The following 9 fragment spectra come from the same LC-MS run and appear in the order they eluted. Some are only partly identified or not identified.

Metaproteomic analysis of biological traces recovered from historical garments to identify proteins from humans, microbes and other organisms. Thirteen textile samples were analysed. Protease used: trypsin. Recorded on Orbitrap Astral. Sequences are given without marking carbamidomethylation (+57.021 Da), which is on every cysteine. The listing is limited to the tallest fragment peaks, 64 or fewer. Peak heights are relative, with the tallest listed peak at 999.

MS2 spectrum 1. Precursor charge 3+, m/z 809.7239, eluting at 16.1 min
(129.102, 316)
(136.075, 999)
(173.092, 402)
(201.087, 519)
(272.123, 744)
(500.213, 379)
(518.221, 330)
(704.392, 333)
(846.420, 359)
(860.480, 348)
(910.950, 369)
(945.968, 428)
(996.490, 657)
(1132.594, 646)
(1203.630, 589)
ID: EAAYTAQCTQVAGSQGVDAATAKK picked at isotope +1 (fairly high, 90%)
PTMs: only the fixed ones | Chemical formula: C100H164N30O38S | Backbone bonds with an ion: 9 of 23 | Residues whose order the peaks leave open: E1-A2, A6-Q7, C8-V11, G13-Q15, G16-V17, D18-K24
Identified fragments: 704.392 is y7; 860.480 is y9; 1132.594 is y12; 1203.630 is y13; 846.420 is y17 2+; 945.968 is y19 2+; 996.490 is y20 2+; 201.087 is b2; 272.123 is b3; 129.102 is y1-H2O; 518.221 is b5-H2O; 173.092 is a2; 136.075 is imm. Y

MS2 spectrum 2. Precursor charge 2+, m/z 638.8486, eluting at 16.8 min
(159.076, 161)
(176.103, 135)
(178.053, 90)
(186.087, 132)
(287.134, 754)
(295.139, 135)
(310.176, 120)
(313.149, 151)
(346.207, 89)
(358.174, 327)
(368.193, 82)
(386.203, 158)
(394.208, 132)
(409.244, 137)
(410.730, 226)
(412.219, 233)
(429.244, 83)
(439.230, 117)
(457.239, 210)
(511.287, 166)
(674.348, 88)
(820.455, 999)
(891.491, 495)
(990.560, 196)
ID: ASQVAILNANYI (medium, 80%); or GQTVGPLTFQTK (very low, 10%); or other (very low, 10%)
The fragments do not clearly separate these candidates.
Identified fragments, assuming the first: 820.455 is y7; 891.491 is y8; 990.560 is y9; 159.076 is b2; 287.134 is b3; 386.203 is b4; 457.239 is b5; 368.193 is b4-H2O; 439.230 is b5-H2O; 429.244 is a5; 186.087 is NA internal

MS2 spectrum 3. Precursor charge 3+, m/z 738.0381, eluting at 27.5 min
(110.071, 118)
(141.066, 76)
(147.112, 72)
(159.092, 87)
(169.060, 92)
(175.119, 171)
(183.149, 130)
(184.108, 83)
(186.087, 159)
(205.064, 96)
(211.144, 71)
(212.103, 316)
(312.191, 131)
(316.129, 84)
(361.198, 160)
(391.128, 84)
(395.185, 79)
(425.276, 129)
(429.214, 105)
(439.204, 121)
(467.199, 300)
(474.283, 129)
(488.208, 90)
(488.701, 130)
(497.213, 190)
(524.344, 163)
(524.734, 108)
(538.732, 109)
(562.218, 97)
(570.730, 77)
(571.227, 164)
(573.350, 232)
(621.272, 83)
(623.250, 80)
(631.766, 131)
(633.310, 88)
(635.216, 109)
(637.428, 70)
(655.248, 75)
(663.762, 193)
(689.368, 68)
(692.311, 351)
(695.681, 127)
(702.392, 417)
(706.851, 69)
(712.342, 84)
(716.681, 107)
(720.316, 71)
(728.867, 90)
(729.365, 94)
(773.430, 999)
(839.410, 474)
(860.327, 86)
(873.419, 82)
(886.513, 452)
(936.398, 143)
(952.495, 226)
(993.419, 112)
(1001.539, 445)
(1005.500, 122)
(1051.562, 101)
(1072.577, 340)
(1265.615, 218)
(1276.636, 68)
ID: AKSGHPGAPMGM[Oxidation]ADIAEVLWR picked at isotope +2 (medium, 75%); or AKSGHPGAPM[Oxidation]GMADIAEVLWR picked at isotope +2 (very low, 20%)
The doubt is over which residue is modified.
Identified fragments, assuming the first: 175.119 is y1; 361.198 is y2; 474.283 is y3; 573.350 is y4; 702.392 is y5; 773.430 is y6; 886.513 is y7; 1001.539 is y8; 1072.577 is y9; 1276.636 is y11; 391.128 is GM[Oxidation]AD internal; 110.071 is imm. H; 159.092 is imm. W

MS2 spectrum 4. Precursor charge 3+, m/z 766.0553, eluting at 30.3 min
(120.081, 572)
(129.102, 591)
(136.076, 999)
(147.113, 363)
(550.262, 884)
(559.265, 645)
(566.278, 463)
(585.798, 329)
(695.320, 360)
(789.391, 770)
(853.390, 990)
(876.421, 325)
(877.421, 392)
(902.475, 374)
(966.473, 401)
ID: YAGQDKVNPGSVILSAEMM[Oxidation]LR picked at isotope +1 (medium, 65%); or YAGQDKVNPGSVILSAEM[Oxidation]MLR picked at isotope +1 (very low, 25%); or other (very low, 10%)
The doubt is over which residue is modified.
Identified fragments, assuming the first: 566.278 is y4; 695.320 is y5; 853.390 is y7; 966.473 is y8; 876.421 is b8; 559.265 is b11 2+; 789.391 is y7-CH4SO; 902.475 is y8-CH4SO; 550.262 is b11-H2O 2+; 136.076 is imm. Y; 877.421 is b8 13C

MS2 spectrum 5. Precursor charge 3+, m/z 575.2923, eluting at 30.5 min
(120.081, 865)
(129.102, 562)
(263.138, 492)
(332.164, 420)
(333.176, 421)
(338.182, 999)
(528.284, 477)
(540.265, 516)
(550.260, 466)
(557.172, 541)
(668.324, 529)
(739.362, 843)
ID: M[Oxidation]IAPVLDDIAATYEGK picked at isotope +1 (fairly high, 90%)
PTMs: oxidation on M1 | Chemical formula: C76H123N17O26S | Backbone bonds with an ion: 5 of 15 | Residues whose order the peaks leave open: M1-A3, P4-V5, L6-I9, A11-Y13, E14-K16
Identified fragments: 333.176 is y3; 668.324 is y6; 739.362 is y7; 332.164 is b3; 528.284 is b5; 129.102 is y1-H2O; 540.265 is PVLDD internal

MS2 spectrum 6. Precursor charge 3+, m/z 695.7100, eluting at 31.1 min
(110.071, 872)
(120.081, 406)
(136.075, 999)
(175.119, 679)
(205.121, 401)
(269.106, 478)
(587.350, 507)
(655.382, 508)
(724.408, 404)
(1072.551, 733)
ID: HMQIIYLINAYHIDALR picked at isotope +1 (fairly high, 90%)
PTMs: none | Chemical formula: C96H150N26O24S | Backbone bonds with an ion: 5 of 16 | Residues whose order the peaks leave open: H1-M2, Q3-I8, N9-Y11, I13-L16
Identified fragments: 175.119 is y1; 587.350 is y5; 724.408 is y6; 1072.551 is y9; 269.106 is b2; 110.071 is imm. H; 136.075 is imm. Y

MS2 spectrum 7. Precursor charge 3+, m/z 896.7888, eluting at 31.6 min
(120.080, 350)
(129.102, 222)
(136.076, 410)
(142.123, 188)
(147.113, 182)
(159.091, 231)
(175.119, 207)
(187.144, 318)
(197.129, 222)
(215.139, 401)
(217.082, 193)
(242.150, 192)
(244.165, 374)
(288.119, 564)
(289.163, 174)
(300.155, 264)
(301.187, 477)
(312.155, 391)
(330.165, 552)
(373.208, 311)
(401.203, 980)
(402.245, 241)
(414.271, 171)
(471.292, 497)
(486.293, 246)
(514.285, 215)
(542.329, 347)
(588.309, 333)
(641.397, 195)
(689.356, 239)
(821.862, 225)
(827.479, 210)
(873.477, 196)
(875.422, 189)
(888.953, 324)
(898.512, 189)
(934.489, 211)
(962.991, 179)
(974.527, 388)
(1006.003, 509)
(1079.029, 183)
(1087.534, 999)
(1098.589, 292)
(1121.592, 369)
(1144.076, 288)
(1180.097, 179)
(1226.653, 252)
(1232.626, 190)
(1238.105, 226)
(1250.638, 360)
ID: LTDALYSFNADHLQAEAWVAGLGPK picked at isotope +1 (high, 99%)
PTMs: none | Chemical formula: C123H183N31O37 | Backbone bonds with an ion: 17 of 24 | Residues whose order the peaks leave open: L1-T2, S7-F8, N9-L13, A15-E16
Identified fragments: 147.113 is y1; 244.165 is y2; 301.187 is y3; 414.271 is y4; 471.292 is y5; 542.329 is y6; 641.397 is y7; 827.479 is y8; 898.512 is y9; 1098.589 is y11; 1226.653 is y12; 888.953 is y17 2+; 1006.003 is y19 2+; 1087.534 is y20 2+; 1144.076 is y21 2+; 215.139 is b2; 330.165 is b3; 401.203 is b4; 514.285 is b5; 129.102 is y1-H2O; 1079.029 is y20-NH3 2+; 197.129 is b2-H2O; 312.155 is b3-H2O; 187.144 is a2; 373.208 is a4; 486.293 is a5; 217.082 is TD internal; 242.150 is LQ internal; 288.119 is TDA internal; 300.155 is DAL internal; 120.080 is imm. F; 136.076 is imm. Y; 159.091 is imm. W

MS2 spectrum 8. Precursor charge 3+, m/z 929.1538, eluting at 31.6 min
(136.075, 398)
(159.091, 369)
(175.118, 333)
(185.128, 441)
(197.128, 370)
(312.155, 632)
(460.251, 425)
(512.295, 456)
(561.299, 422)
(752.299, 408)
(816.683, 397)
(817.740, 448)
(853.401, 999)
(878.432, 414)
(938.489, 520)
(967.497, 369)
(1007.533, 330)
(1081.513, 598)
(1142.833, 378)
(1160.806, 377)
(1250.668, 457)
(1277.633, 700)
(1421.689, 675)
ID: IAIM[Oxidation]HLGWIAQIGSPVDIYETPTSR picked at isotope +1 (fairly high, 90%)
PTMs: oxidation on M4 | Chemical formula: C126H198N32O37S | Backbone bonds with an ion: 10 of 24 | Residues whose order the peaks leave open: I1-A2, I3-W8, I9-Q11, G13-S14, P15-V16, D17-I18, Y19-E20, P22-S24
Identified fragments: 175.118 is y1; 460.251 is y4; 561.299 is y5; 853.401 is y7; 1081.513 is y9; 1277.633 is y11; 1421.689 is y13; 185.128 is b2; 938.489 is b8; 1250.668 is b11; 197.128 is PV internal; 312.155 is PVD internal; 136.075 is imm. Y; 159.091 is imm. W

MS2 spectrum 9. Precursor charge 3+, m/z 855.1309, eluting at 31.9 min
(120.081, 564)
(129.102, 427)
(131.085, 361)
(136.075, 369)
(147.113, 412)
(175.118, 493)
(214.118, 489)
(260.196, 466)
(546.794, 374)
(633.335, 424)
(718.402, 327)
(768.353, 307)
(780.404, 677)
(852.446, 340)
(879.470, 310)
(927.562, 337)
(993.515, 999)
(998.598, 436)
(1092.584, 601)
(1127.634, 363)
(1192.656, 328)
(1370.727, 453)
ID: RVVYDFVNVVNEEANLQQALIK picked at isotope +2 (high, 99%)
PTMs: none | Chemical formula: C115H185N31O35 | Backbone bonds with an ion: 11 of 21 | Residues whose order the peaks leave open: R1-D5, N11-E12, N15-L20
Identified fragments: 147.113 is y1; 260.196 is y2; 927.562 is y8; 998.598 is y9; 1127.634 is y10; 1370.727 is y12; 633.335 is b5; 780.404 is b6; 879.470 is b7; 993.515 is b8; 1092.584 is b9; 546.794 is b9 2+; 129.102 is y1-H2O; 120.081 is b2-NH3 2+; 214.118 is VN internal; 136.075 is imm. Y